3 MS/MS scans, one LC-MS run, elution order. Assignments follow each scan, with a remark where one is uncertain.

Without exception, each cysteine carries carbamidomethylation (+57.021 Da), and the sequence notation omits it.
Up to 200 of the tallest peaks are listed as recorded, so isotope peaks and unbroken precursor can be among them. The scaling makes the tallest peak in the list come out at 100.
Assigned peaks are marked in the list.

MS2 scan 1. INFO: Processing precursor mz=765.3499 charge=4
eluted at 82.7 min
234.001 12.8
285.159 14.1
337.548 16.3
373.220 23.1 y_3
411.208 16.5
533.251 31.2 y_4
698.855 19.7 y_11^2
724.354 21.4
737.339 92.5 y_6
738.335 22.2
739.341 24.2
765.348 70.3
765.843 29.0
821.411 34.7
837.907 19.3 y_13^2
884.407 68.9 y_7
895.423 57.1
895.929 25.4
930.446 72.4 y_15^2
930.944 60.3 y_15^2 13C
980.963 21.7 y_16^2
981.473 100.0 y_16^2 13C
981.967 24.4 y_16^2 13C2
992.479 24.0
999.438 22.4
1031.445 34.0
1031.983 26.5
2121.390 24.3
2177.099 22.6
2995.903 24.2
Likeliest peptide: SDGYRWCATTANYDRDKLFGFCPTR with an M+1 precursor
Probability: 0.80
Alternative assignments: SDGYRWCATTAN(+0.98)YDRDKLFGFCPTR (confidence 0.10)
The extra dalton could be deamidation or an isotope peak.

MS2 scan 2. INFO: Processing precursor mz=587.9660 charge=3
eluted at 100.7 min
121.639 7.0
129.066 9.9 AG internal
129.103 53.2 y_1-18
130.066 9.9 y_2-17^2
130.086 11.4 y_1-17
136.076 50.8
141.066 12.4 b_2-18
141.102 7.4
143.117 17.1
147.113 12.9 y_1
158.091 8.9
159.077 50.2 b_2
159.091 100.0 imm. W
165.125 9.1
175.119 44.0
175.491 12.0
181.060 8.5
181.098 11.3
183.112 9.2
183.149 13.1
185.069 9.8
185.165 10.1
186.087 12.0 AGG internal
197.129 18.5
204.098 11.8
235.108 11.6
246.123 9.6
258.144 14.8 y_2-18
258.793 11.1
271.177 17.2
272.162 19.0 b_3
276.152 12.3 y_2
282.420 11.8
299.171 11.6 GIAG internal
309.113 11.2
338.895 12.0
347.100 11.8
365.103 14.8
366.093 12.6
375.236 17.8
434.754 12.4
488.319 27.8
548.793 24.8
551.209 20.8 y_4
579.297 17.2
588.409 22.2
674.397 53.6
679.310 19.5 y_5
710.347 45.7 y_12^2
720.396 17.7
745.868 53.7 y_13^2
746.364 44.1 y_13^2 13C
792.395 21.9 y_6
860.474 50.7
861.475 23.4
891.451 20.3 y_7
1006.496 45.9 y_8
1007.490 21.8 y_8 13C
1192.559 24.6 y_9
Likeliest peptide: TGIAGGLWDVLKCDEK
Probability: 0.99
Alternative assignments: nothing close

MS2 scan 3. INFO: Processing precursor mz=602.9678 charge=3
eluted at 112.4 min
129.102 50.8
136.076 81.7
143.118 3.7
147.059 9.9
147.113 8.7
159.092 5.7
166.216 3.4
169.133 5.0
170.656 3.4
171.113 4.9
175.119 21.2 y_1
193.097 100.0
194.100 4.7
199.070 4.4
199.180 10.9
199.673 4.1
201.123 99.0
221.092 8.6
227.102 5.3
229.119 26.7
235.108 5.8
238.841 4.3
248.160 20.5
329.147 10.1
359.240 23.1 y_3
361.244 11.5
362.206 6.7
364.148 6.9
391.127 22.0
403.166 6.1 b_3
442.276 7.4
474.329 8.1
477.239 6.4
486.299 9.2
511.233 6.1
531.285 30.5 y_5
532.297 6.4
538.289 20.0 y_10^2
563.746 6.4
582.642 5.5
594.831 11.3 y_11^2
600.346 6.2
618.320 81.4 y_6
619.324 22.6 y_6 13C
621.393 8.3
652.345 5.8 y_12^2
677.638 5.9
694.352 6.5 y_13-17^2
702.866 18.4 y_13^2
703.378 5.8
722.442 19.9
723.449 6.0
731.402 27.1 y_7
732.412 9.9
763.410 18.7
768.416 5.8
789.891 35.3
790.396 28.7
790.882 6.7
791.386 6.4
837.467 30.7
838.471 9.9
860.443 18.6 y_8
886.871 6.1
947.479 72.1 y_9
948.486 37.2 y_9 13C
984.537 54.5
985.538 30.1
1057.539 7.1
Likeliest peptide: (+43.01)-DLMTDLKSEISGDLAR
Probability: 0.99
Alternative assignments: nothing close

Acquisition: Origin (species): Homo sapiens. Conditions of this sample: material: extracellular vesicles from monocyte-derived macrophages. Peptides were generated by digestion with trypsin. The experiment used HCD for fragmentation.